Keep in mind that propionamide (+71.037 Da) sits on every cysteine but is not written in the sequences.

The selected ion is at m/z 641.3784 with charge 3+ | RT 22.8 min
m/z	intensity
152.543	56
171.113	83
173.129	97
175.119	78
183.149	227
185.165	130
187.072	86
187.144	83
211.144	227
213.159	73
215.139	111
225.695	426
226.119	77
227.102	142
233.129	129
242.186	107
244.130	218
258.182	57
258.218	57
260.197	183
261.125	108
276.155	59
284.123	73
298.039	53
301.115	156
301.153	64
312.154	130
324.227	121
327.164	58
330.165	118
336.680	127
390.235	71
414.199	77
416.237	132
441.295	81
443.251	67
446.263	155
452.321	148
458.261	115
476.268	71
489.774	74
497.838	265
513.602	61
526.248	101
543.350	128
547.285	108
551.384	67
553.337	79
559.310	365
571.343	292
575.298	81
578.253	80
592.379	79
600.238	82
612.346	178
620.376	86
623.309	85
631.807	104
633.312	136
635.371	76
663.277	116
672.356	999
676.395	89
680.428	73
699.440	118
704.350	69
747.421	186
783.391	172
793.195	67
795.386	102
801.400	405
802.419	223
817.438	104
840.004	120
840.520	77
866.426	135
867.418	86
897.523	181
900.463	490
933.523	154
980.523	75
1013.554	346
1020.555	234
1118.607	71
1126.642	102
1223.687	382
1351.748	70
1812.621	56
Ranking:
1) KDTIIKPLLVEPEGLEK (confidence 99%)
Formula: C88H152N20O27 | Calculated mass: 1921.1136 Da | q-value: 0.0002 | Source protein: Alpha-2-macroglobulin (A2M, Q7SIH1) | Protein's organism: Bos taurus | Observed mass: 1921.113 Da
Fragment annotation: y6 672.356, y8 900.463, y7 801.400, y11 1223.687, y9 1013.554, b5 571.343, internal PL-CO 183.149, internal PL 211.144, b2 244.130, y16++ 897.523, y11++ 612.346, y7-H2O 783.391, y4 446.263, internal IIKP 452.321, b2-NH3 227.102, internal LV-CO 185.165, internal DTI-H2O 312.154, a5 543.350, y6++ 336.680, internal PLL 324.227, y15++ 840.004, internal DTI 330.165, b6 699.440, b4 458.261, internal TI 215.139, internal IK 242.186, y10 1126.642, internal PEGLE 526.248, y12++ 676.395, internal TI-CO 187.144, internal GL 171.113, y5 575.298, b5-H2O 553.337, b2-H2O 226.119, parent-H2O+++ 635.371, internal LV 213.159, internal PEG 284.123, b7-NH3++ 390.235, internal DTII 443.251, y2 276.155, b3-H2O 327.164
Likely co-fragmented peptide: ADNLATQMLM(ox)R, 2+, precursor 640.31. Ions: y1 175.119, b2 187.072, b3 301.115, b4 414.199, y6 795.386, y7 866.426

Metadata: The sample under study is from Mus musculus. The study asks how small extracellular vesicles (exosomes) secreted by C2C12 muscle cells differ between cell states: proliferating myoblasts, quiescent (G0) myoblasts and differentiated myotubes. Exosomes were purified by ultracentrifugation and profiled by LC-MS/MS proteomics. Sample conditions: strain: C2C12A2 myoblast subclone; material: small extracellular vesicles (exosomes) from culture supernatant; extract: ultracentrifugation exosome pellet, SDS-PAGE in-gel trypsin digest. Digest: trypsin. Spectra were recorded on Orbitrap Exploris 240 using HCD fragmentation.